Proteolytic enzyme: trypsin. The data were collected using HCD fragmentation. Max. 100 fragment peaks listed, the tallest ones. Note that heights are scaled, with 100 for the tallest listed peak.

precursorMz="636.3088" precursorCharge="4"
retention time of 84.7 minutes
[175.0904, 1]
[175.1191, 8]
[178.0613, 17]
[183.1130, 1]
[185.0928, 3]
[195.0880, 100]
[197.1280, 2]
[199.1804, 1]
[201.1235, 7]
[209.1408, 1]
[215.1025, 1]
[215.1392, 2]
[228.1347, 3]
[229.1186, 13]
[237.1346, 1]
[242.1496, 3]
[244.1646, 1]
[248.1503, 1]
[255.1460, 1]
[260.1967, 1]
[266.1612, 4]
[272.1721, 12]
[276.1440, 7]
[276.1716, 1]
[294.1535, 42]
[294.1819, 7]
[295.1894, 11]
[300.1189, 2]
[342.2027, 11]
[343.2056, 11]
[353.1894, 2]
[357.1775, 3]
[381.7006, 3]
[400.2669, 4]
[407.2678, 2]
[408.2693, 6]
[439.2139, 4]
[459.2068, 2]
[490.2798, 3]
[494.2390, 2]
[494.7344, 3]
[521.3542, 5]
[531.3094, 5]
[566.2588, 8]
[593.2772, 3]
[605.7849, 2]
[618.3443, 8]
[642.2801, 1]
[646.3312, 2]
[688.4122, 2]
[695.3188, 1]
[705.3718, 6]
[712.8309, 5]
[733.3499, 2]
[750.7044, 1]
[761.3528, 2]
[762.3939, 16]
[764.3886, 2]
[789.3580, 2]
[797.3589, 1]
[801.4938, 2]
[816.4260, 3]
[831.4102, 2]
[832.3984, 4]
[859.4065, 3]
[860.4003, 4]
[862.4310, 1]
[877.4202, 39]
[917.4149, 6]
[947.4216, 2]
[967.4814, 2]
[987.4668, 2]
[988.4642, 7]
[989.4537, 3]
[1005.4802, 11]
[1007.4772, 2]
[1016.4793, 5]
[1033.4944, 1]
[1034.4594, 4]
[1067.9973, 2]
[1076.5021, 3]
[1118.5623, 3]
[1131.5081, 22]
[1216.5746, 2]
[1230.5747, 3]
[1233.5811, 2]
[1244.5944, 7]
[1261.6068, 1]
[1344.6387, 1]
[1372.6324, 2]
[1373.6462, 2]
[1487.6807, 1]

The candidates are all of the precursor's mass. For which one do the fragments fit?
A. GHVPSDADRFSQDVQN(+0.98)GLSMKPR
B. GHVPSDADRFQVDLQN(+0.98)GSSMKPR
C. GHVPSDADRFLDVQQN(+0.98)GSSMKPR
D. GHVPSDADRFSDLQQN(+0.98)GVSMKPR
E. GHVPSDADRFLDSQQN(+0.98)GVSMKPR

Answer: B
Matched b and y ions: 10 for A, 19 for B, 17 for C, 10 for D and 10 for E.

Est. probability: 99%
Assignments: 175.12 (y1) | 185.09 (PS internal) | 195.09 (b2) | 197.13 (VP internal) | 201.12 (DL-CO internal) | 209.14 (HV-CO internal) | 215.10 (VD internal) | 228.13 (QV internal) | 229.12 (DL internal) | 237.13 (HV internal) | 242.15 (LQ internal) | 255.15 (y2-NH3) | 272.17 (y2) | 276.14 (b3-H2O) | 294.15 (b3) | 300.12 (PSD internal) | 353.19 (y6++) | 357.18 (DLQ internal) | 381.70 (y7++) | 400.27 (y3) | 439.21 (y8++) | 494.24 (y9-H2O++) | 494.73 (y9-NH3++) | 531.31 (y4) | 605.78 (b11++) | 618.34 (y5) | 642.28 (PSDADR internal) | 705.37 (y6) | 712.83 (b13++) | 762.39 (y7) | 859.41 (y8-H2O) | 860.40 (y8-NH3) | 877.42 (y8) | 917.41 (b9-H2O) | 987.47 (y9-H2O) | 1005.48 (y9) | 1068.00 (y19-NH3++) | 1076.50 (y19++) | 1118.56 (y10) | 1216.57 (y11-NH3) | 1233.58 (y11)